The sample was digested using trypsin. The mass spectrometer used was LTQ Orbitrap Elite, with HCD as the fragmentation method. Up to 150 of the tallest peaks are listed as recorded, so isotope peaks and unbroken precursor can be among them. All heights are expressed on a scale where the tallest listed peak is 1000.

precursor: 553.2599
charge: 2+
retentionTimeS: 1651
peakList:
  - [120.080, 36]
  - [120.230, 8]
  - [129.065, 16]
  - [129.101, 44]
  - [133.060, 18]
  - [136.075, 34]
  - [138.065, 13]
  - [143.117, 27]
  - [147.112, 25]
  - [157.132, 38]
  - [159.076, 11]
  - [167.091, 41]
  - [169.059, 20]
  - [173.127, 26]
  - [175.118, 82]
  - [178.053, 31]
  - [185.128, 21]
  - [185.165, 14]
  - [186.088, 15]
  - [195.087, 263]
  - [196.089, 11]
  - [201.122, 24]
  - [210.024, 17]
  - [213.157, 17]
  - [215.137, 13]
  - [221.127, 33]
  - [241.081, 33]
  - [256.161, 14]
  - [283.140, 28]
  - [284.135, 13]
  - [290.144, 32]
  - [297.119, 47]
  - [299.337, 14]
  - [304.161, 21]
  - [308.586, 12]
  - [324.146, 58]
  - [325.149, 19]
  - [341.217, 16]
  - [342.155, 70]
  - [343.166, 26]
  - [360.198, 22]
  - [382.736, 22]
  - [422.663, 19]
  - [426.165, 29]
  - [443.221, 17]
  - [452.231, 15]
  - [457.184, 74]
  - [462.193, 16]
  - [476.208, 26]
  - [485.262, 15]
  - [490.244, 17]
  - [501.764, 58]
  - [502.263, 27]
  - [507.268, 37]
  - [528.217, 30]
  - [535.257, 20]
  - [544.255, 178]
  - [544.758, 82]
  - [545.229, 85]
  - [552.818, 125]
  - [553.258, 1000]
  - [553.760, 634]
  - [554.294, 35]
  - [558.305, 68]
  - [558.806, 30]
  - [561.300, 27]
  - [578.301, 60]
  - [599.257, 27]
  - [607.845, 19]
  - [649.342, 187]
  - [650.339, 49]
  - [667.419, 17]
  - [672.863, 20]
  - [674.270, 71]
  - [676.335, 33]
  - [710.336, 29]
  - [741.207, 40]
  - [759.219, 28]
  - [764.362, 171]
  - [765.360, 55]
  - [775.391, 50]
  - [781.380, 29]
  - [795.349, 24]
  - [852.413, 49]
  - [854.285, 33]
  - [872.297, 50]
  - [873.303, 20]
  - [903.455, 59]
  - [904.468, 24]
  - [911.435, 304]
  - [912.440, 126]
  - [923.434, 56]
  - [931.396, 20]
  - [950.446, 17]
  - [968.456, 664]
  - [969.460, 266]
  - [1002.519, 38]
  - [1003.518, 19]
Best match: HGFDAAFGGAR
Conf.: 99%
PTMs: none; Mass error: -4.4 ppm; Share of listed intensity explained: 70%; Bonds covered: 8 of 10; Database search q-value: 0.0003; Precursor neutral mass: 1104.505 Da
Assigned peaks:
mz,ion
120.080,imm F
129.065,internal-GA
167.091,a2
175.118,y1
186.088,internal-GGA
195.087,b2
196.089,b2 iso1
324.146,b3-H2O
325.149,b3-H2O iso1
342.155,b3
343.166,y4-NH3
360.198,y4
457.184,b4
490.244,y5-NH3
507.268,y5
528.217,b5
544.255,prec-H2O++
544.758,prec-H2O++ iso1
553.258,prec++
553.760,prec++ iso1
578.301,y6
599.257,b6
649.342,y7
650.339,y7 iso1
764.362,y8
765.360,y8 iso1
911.435,y9
912.440,y9 iso1
931.396,b10
950.446,y10-H2O
968.456,y10
969.460,y10 iso1